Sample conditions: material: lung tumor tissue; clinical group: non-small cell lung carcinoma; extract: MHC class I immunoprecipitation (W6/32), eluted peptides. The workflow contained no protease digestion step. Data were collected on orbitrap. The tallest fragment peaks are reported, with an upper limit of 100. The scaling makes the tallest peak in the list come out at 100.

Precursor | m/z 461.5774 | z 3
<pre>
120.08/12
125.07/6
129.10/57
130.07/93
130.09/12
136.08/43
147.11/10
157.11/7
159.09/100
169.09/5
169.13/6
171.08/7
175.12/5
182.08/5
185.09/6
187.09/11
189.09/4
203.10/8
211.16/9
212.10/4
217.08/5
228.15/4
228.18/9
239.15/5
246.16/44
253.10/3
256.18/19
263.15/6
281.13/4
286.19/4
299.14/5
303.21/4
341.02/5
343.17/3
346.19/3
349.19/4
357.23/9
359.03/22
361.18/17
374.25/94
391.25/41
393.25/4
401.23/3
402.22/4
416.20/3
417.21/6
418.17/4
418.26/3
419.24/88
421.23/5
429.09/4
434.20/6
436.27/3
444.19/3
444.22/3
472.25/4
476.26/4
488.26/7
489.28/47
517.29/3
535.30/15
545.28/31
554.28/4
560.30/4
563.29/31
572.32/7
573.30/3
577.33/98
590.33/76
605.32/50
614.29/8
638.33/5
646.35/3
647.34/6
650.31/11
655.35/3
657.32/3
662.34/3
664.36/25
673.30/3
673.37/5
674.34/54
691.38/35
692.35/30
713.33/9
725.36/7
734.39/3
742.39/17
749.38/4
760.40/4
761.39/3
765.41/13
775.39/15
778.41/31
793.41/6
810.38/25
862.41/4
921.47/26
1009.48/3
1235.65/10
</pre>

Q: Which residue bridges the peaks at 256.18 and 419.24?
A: For a gap of 163.06, the match is tyrosine (Y), with residue mass 163.06.

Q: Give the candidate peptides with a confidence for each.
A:
1. RVYWSTTDARK (confidence 99%)

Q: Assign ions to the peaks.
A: 129.10 = y_1-H2O, 130.09 = y_1-NH3, 136.08 = Y immonium, 147.11 = y_1, 159.09 = W immonium, 171.08 = ST-H2O internal, 185.09 = TT-H2O internal, 189.09 = ST internal, 203.10 = TT internal, 217.08 = TD internal, 228.15 = AR internal, 228.18 = a_2, 239.15 = b_2-NH3, 256.18 = b_2, 286.19 = y_2-NH3, 303.21 = y_2, 343.17 = DAR internal, 346.19 = y_6(2+), 357.23 = y_3-NH3, 374.25 = y_3, 391.25 = a_3, 401.23 = b_3-H2O, 402.22 = b_3-NH3, 419.24 = b_3, 444.22 = TDAR internal, 472.25 = y_4-NH3, 489.28 = y_4, 572.32 = y_5-H2O, 573.30 = y_5-NH3, 577.33 = a_4, 590.33 = y_5, 605.32 = b_4, 664.36 = a_5, 673.37 = y_6-H2O, 674.34 = b_5-H2O, 691.38 = y_6, 692.35 = b_5, 760.40 = y_7-H2O, 761.39 = y_7-NH3, 765.41 = a_6, 775.39 = b_6-H2O, 778.41 = y_7, 793.41 = b_6, 1009.48 = b_8